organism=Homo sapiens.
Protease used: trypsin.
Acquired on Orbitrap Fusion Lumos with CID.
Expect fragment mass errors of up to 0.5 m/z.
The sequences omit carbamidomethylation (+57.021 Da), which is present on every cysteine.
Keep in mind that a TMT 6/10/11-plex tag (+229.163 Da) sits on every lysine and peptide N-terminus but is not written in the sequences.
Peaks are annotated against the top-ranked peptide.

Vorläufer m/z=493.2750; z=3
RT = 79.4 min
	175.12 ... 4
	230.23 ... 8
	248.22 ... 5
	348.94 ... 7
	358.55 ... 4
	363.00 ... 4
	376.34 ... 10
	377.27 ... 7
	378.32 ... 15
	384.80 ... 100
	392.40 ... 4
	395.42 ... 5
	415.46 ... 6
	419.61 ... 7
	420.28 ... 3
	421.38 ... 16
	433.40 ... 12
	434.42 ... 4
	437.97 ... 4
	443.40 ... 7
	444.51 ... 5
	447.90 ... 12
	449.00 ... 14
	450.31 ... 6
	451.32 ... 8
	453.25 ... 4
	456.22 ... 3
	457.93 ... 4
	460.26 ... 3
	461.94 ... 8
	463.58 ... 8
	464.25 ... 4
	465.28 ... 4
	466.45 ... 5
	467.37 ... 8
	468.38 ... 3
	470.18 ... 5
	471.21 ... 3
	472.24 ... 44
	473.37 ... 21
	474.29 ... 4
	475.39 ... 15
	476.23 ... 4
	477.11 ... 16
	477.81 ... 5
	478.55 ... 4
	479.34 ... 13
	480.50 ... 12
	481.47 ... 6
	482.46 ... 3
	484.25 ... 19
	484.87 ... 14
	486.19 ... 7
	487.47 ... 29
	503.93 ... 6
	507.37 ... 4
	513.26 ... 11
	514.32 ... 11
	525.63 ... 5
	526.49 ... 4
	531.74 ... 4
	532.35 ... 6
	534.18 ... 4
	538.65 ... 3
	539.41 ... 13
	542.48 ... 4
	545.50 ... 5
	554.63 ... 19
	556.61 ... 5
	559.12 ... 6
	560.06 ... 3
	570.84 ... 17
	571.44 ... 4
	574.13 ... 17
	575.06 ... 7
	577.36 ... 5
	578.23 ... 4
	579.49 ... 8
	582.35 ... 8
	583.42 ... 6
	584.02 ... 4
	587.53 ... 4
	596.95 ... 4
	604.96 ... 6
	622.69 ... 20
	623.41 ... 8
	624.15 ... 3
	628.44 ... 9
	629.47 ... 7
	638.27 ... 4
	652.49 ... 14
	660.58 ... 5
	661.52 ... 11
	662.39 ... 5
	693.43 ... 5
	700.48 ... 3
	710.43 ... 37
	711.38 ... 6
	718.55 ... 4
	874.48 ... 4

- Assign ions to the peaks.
  175.12 is y1; 384.80 is b5^2; 443.40 is b2; 449.00 is b6^2; 451.32 is y3; 487.47 is precursor-H2O^3; 539.41 is b3-NH3; 570.84 is b8^2; 582.35 is y4; 652.49 is b9^2; 710.43 is y5; 711.38 is y5 isotope

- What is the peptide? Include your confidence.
  RGLPDQMLYR
Confidence in the match: 95%

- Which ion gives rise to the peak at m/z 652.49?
  The ion b9^2 accounts for m/z 652.49: the first 9 residues (RGLPDQMLY), charge 2+.